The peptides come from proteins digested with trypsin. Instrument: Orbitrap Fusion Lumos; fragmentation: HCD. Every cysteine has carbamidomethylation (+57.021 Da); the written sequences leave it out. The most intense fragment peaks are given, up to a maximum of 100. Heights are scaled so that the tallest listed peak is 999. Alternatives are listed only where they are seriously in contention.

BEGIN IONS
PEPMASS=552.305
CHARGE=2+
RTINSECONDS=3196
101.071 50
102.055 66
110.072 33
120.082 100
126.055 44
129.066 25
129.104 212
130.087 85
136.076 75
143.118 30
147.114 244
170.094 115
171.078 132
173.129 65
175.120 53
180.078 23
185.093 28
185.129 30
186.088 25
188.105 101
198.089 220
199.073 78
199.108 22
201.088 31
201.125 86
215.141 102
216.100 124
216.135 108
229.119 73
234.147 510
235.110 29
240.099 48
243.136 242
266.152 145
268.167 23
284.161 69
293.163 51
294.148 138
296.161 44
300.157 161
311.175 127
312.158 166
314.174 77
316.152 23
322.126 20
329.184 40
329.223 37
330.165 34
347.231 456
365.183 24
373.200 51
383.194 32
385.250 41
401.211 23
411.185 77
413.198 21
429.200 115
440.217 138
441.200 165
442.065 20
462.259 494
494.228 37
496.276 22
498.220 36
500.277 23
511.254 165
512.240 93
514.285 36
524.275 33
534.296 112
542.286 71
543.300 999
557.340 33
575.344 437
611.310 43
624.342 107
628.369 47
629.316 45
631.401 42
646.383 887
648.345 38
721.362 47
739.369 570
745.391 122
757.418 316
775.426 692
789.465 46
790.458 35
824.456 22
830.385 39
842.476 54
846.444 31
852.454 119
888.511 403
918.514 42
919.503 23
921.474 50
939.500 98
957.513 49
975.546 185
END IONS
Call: QSLEALDLSK
Match confidence: secure, 99%
Formula: C47H82N12O18
Calculated mass: 1102.5870 Da
Backbone bonds with an ion: 9 of 9
Peak labels: {"a1+": 101.071, "imm E": 102.055, "y1-H2O+": 129.104, "y1-NH3+": 130.087, "y1+": 147.114, "internal SL-CO": 173.129, "internal AL": 185.129, "a2+": 188.105, "b2-H2O+": 198.089, "b2-NH3+": 199.073, "internal EA": 201.088, "internal SL": 201.125, "internal LE-CO": 215.141, "b2+": 216.100, "y2-H2O+": 216.135, "internal LD": 229.119, "y2+": 234.147, "internal LE": 243.136, "internal LEA-H2O": 296.161, "internal ALD": 300.157, "b3-H2O+": 311.175, "b3-NH3+": 312.158, "internal LEA": 314.174, "internal DLS": 316.152, "b3+": 329.184, "y3-H2O+": 329.223, "y3+": 347.231, "internal EALD": 429.200, "b4-H2O+": 440.217, "b4-NH3+": 441.200, "y4+": 462.259, "b5-H2O+": 511.254, "b5-NH3+": 512.240, "precursor-H2O++": 543.300, "y5+": 575.344, "b6-H2O+": 624.342, "y6-H2O+": 628.369, "y6+": 646.383, "b7-H2O+": 739.369, "y7-H2O+": 757.418, "y7+": 775.426, "b8-H2O+": 852.454, "y8+": 888.511, "y9+": 975.546}